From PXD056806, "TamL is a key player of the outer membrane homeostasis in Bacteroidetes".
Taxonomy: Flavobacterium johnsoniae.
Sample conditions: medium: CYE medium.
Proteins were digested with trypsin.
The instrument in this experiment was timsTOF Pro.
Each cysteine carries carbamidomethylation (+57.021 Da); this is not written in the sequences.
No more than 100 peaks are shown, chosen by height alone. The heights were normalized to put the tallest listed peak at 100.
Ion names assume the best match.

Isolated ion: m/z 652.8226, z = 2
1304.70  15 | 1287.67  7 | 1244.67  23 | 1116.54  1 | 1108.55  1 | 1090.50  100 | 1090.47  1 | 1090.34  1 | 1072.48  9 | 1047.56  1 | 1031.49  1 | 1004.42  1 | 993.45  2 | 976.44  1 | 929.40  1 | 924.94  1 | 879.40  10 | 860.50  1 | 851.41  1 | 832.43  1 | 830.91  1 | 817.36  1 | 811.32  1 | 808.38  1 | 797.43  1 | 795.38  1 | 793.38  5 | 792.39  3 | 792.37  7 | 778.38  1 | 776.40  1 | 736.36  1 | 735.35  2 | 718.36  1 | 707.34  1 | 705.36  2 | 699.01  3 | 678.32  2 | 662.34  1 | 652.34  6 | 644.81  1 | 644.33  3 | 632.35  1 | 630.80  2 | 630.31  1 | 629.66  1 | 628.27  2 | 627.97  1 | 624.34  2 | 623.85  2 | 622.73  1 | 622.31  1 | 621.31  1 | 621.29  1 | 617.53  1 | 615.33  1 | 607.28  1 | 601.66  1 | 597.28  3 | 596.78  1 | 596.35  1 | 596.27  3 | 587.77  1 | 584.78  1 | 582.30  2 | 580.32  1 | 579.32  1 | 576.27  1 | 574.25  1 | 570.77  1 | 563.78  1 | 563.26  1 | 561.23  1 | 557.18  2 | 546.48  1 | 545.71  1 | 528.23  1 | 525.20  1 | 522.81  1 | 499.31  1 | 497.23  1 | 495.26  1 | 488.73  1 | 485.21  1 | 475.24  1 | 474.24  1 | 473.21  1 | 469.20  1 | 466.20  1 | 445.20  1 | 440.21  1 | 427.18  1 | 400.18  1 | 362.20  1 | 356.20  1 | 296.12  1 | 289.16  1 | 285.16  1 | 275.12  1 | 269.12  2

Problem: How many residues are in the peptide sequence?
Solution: Its length is 13 residues.

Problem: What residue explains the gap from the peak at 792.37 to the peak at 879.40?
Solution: The step is 87.03; serine (S) has residue mass 87.03 and matches it.

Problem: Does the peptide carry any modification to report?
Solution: No modifications to list.

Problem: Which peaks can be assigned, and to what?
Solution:
  289.16 y2 +NR
  474.24 y4 +NA
  621.31 y5 +F
  678.32 y6 +G
  735.35 y7 +G
  792.37 y8 +G
  879.40 y9 +S
  440.21 y9 2+
  993.45 y10 +N
  497.23 y10 2+
  1090.50 y11 +P
  596.27 y12 2+ +T
  976.44 y10-NH3
  1072.48 y11-H2O
  587.77 y12-NH3 2+
  495.26 b5-H2O
  400.18 int. TPNS
  475.24 y4 iso1
  736.36 y7 iso1
  793.38 y8 iso1

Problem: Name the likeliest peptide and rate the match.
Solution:
- ITPNSGGGFNANR [0.99]